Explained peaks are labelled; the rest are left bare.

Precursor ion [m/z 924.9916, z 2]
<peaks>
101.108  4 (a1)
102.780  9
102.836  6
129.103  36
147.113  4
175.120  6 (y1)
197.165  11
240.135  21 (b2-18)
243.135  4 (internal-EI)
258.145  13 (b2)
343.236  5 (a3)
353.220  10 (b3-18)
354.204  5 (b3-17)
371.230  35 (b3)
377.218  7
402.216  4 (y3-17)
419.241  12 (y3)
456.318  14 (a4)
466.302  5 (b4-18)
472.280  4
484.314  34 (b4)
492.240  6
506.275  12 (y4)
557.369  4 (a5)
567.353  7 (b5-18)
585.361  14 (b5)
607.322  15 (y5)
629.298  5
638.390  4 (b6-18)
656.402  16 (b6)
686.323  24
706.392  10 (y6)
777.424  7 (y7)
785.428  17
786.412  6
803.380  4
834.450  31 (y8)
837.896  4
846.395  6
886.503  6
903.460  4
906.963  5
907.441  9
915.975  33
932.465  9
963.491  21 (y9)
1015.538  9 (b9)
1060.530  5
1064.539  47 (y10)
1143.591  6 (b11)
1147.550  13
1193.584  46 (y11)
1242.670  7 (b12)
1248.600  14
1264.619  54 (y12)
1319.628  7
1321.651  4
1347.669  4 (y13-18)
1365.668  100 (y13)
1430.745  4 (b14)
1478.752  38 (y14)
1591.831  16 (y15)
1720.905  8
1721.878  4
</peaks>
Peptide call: KEIITAETEGAVTSPFR
Match probability: 99%
Modifications: none
Calculated monoisotopic mass: 1847.9629 Da
Precursor mass error: +3.1 ppm
Share of listed intensity explained: 70%
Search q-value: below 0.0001
From protein: Pyruvate carboxylase subunit B (pycB, Q6M0D1)
Position in protein: 492-508
Species: Methanococcus maripaludis
Order not fixed by the main ion series: K1-E2, P15-F16

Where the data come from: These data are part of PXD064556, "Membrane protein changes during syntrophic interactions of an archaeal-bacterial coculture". Species listed for the study: Nitratidesulfovibrio vulgaris str. Hildenborough and Methanococcus maripaludis S2. Sample details: treatment: monoculture; material: whole cells; medium: CCMA medium, anaerobic, 37 °C; time: stationary phase. The proteins were cleaved with trypsin. MS/MS on Orbitrap Exploris 480, fragmentation by HCD.